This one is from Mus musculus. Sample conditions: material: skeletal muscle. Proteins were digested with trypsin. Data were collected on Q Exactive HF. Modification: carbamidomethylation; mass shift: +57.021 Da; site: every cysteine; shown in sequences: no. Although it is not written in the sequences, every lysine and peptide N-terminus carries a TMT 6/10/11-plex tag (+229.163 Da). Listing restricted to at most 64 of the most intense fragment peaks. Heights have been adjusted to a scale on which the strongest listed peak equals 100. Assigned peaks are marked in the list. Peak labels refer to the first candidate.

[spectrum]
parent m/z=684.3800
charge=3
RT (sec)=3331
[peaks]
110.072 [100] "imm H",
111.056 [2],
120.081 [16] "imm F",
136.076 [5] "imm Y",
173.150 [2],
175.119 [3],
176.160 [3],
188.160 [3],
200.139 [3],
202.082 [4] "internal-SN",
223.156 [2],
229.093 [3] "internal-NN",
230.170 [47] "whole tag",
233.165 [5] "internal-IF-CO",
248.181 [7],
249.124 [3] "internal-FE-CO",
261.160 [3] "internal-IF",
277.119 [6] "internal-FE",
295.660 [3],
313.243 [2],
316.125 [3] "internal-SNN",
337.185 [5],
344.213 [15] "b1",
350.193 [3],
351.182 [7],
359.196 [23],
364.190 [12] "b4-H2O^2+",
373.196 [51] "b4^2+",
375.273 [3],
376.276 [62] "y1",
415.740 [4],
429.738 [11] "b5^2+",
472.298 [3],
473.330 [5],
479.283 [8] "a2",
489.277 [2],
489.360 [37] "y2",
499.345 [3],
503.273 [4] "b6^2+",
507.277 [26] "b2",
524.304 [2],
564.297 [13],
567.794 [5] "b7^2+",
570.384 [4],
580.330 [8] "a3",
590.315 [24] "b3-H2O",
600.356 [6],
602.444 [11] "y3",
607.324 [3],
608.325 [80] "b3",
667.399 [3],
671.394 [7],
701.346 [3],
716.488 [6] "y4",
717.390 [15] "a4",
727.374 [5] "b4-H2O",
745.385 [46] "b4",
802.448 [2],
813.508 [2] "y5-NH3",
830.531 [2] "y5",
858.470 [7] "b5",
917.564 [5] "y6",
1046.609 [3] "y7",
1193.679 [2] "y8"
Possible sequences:
1) NYTHIFESNNLIK	0.90
Formula: C88[13C]8H149N21[15N]2O26
Calculated mass: 2050.1253 Da
Precursor mass error: -3.5 ppm
Backbone bonds with an ion: 12 of 12
From protein: Xin actin-binding repeat-containing protein 2 (Xirp2, Q4U4S6)
Protein positions: 719-731
Stretches of unproven order: none